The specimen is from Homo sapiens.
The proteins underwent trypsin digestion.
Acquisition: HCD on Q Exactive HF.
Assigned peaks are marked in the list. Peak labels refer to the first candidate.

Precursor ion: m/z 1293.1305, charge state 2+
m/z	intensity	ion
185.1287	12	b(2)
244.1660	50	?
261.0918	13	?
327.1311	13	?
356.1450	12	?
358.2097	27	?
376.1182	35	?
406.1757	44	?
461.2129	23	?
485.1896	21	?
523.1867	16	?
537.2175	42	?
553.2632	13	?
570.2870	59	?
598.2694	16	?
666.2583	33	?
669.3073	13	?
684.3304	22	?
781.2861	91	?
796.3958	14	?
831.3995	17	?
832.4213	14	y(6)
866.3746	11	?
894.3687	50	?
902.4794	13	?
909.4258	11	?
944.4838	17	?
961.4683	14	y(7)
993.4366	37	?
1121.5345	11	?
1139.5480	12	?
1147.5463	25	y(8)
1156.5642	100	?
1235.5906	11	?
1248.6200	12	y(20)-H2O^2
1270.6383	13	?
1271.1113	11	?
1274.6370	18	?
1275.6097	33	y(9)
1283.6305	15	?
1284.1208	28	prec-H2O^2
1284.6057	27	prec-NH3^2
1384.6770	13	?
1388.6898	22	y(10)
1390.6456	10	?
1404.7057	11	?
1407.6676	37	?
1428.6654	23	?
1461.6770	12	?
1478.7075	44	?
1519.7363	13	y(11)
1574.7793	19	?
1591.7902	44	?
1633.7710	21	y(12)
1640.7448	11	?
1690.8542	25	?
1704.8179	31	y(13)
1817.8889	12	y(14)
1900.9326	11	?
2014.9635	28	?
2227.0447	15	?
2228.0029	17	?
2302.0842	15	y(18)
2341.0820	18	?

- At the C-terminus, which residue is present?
  Lysine, symbol K.

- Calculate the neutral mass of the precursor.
  2584.246 Da, where the mass equals 2 times (m/z − 1.00728).

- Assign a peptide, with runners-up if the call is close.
  1. ALVPEEEIANMLQWEELEWQK (0.99)

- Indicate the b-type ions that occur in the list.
  b2.

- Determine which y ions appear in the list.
  y6, y7, y8, y9, y10, y11, y12, y13, y14 and y18.